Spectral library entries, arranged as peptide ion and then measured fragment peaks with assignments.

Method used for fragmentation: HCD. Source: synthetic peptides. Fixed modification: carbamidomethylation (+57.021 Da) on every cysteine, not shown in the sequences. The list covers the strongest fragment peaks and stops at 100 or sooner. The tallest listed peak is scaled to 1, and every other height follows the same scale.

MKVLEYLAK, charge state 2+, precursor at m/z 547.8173
[129.102,0.74] [y1-H2O]
[130.086,0.02] [y1-NH3]
[147.113,0.07] [y1]
[200.140,0.01] [y2-H2O]
[212.140,0.01]
[215.121,0.07]
[218.150,0.07] [y2]
[243.116,0.04] [b2-NH3]
[256.166,0.07]
[260.143,0.48] [b2]
[331.234,0.03] [y3]
[341.201,0.04] [b3-H2O]
[342.184,0.01] [b3-NH3]
[359.211,0.27] [b3]
[369.250,0.03]
[406.195,0.01] [internal LEY]
[472.296,0.05] [b4]
[473.784,0.02] [y8-NH3 2+]
[482.298,0.31] [y8 2+]
[494.298,0.10] [y4]
[505.267,0.01] [internal VLEY]
[523.818,0.02]
[530.299,0.01]
[538.813,0.03] [prec-H2O 2+]
[539.305,0.05] [prec-NH3 2+]
[590.316,0.01]
[601.339,0.04] [b5]
[618.352,0.02]
[623.341,0.13] [y5]
[689.386,0.02]
[736.425,0.45] [y6]
[764.403,0.01] [b6]
[835.493,1.00] [y7]
[877.486,0.03] [b7]
[948.524,0.05] [b8]
[963.589,0.10] [y8]
[966.577,0.01]
Confidence: 0.99

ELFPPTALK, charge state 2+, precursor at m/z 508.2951
[102.055,0.03] [a1]
[110.071,0.03]
[120.081,0.92] [F immonium]
[126.055,0.02]
[129.066,0.02]
[129.102,0.04] [y1-H2O]
[130.086,0.04] [y1-NH3]
[136.076,0.02]
[141.066,0.02]
[143.117,0.02]
[147.113,0.08] [y1]
[167.117,0.02] [internal PP-CO]
[170.118,0.02]
[171.113,0.02] [internal PT-CO]
[173.128,0.02]
[175.118,0.02]
[181.097,0.02] [internal PT-H2O]
[195.112,0.02] [internal PP]
[197.128,0.18]
[199.107,0.02] [internal PT]
[199.180,0.03]
[201.123,0.01]
[215.139,0.74] [a2]
[217.133,0.10] [internal FP-CO]
[225.123,0.09] [b2-H2O]
[226.122,0.01]
[233.164,0.03] [internal LF-CO]
[242.187,0.01] [y2-H2O]
[243.134,0.26] [b2]
[245.129,0.06] [internal FP]
[252.135,0.06] [internal PTA-H2O]
[260.197,0.05] [y2]
[261.159,0.01] [internal LF]
[265.171,0.03] [y5 2+]
[270.145,0.09] [internal PTA]
[278.149,0.02] [internal PPT-H2O]
[296.160,0.05] [internal PPT]
[313.697,0.34] [y6 2+]
[323.171,0.03]
[331.234,0.06] [y3]
[338.180,0.01]
[339.203,0.03]
[355.233,0.06]
[367.197,0.16] [internal PPTA]
[383.229,0.07] [internal PTAL]
[387.231,0.01] [y7 2+]
[401.239,0.02]
[414.268,0.02] [y4-H2O]
[424.257,0.01]
[432.282,0.05] [y4]
[442.263,0.01]
[452.287,0.10]
[462.272,0.01]
[480.282,0.18] [internal PPTAL]
[485.307,0.01]
[496.258,0.01]
[498.292,0.15]
[511.325,0.04] [y5-H2O]
[514.265,0.03]
[529.334,0.47] [y5]
[546.297,0.01]
[599.358,0.02]
[608.375,0.09] [y6-H2O]
[626.387,1.00] [y6]
[674.374,0.01]
[755.440,0.01] [y7-H2O]
[773.457,0.16] [y7]
[789.409,0.01]
[845.447,0.01]
Confidence: 0.99

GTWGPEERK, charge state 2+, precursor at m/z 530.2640
[129.102,0.13] [y1-H2O]
[130.086,0.01] [y1-NH3]
[131.081,0.02] [a2]
[136.076,0.04]
[140.070,0.01]
[147.113,0.04] [y1]
[147.424,0.01]
[159.076,0.03] [b2]
[159.092,0.13] [W immonium]
[175.119,0.04]
[178.216,0.02]
[186.123,0.01]
[187.086,0.02]
[199.180,0.02]
[210.641,0.01]
[222.655,0.02]
[226.083,0.01]
[227.174,0.01]
[244.107,0.02] [internal WG]
[288.157,0.03]
[292.165,0.01]
[303.214,0.04] [y2]
[327.146,0.06] [b3-H2O]
[329.678,0.03] [y5 2+]
[345.155,0.02] [b3]
[358.150,0.02]
[358.188,0.02] [y6 2+]
[384.165,0.04] [b4-H2O]
[401.176,0.01]
[402.177,0.05] [b4]
[416.259,0.01]
[432.256,0.02] [y3]
[437.227,0.01]
[442.220,0.01] [y7-H2O 2+]
[442.718,0.05] [y7-NH3 2+]
[443.742,0.02]
[443.902,0.01]
[444.304,0.01]
[448.208,0.01] [b8-H2O 2+]
[451.194,0.01]
[451.230,0.39] [y7 2+]
[464.733,0.01]
[472.228,0.01]
[472.732,0.01]
[473.231,0.03]
[484.282,0.02]
[489.275,0.01]
[490.733,0.02]
[497.794,1.00]
[500.756,0.02]
[501.247,0.01]
[501.754,0.04] [y8 2+]
[502.735,0.02]
[503.738,0.03]
[507.761,0.03]
[508.266,0.04]
[508.733,0.01]
[509.889,0.02]
[510.261,0.02]
[512.253,0.04]
[512.747,0.05]
[515.581,0.01]
[516.251,0.01]
[518.278,0.01]
[520.790,0.06]
[521.257,0.29] [prec-H2O 2+]
[521.705,0.01]
[522.280,0.04]
[524.561,0.01]
[524.775,0.01]
[525.261,0.03]
[561.295,0.02] [y4]
[587.278,0.01]
[591.303,0.01]
[601.313,0.01]
[658.351,0.20] [y5]
[664.476,0.01]
[674.973,0.01]
[681.994,0.01]
[698.356,0.01]
[705.332,0.03]
[706.344,0.01]
[715.374,0.28] [y6]
[748.334,0.01]
[757.308,0.01] [b7]
[767.401,0.01]
[808.444,0.01]
[815.383,0.02]
[885.409,0.02]
[901.450,0.06] [y7]
[911.039,0.01]
[914.477,0.02]
[920.458,0.01]
[930.464,0.01]
Confidence: 0.99